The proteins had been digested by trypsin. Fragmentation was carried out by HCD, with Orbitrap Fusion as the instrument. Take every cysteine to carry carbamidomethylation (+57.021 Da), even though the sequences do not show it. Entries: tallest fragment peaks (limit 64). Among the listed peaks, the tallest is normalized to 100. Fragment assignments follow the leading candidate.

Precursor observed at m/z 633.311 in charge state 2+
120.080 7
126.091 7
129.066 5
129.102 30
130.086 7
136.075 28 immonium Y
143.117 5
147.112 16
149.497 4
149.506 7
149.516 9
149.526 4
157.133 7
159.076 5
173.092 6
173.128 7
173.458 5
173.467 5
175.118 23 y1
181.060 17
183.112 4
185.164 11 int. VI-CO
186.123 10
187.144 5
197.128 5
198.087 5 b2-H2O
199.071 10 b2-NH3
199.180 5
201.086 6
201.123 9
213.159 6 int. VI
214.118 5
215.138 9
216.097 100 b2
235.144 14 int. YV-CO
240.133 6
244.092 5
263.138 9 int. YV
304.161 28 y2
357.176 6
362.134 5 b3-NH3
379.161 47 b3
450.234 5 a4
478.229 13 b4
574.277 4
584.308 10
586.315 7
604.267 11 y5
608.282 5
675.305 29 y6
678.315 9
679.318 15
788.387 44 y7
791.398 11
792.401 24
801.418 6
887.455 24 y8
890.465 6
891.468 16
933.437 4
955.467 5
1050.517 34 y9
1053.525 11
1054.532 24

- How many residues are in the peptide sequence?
  The peptide is 11 residues long.

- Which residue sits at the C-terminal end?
  Arginine, written R.

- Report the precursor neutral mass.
  1264.607 Da, obtained as 2 × (m/z − 1.00728).

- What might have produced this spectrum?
  SQYVIANADER (secure)

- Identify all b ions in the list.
  b2, b3 and b4.

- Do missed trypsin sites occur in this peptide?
  None.

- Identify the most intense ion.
  m/z 216.097: b2, the first 2 residues (SQ), charge 1+.